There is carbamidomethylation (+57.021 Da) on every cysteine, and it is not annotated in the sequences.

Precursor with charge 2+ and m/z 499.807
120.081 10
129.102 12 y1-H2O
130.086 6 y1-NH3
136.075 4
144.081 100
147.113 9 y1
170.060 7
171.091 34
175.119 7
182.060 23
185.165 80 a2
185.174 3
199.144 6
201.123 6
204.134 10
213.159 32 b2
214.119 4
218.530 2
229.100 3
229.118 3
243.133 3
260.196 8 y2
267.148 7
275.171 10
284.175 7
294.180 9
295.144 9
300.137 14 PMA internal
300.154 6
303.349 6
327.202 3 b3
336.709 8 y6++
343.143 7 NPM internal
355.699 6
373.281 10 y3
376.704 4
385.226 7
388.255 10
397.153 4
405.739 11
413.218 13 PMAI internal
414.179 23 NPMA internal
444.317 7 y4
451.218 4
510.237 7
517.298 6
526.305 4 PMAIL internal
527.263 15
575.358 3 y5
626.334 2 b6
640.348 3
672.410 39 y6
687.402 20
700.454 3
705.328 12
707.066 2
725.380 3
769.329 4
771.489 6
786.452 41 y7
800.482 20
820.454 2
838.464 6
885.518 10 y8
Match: IVNPMAILK, 99%
PTMs: none; Chemical formula: C46H83N11O11S; Monoisotopic mass: 997.5994 Da; Explained intensity: 43%; Bond coverage: 8 of 8; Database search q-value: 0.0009; Protein: Formylmethanofuran dehydrogenase subunit E domain-containing protein (NAMH_0351, B9L815); Protein positions: 150-158; Measured neutral mass: 997.599 Da

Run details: The sample was obtained from Nautilia sp. PV-1. Recorded for this sample: strain: PV-1; material: cells; genome: NZ_CP026530. For digestion, trypsin was used. Acquisition instrument: Q Exactive HF.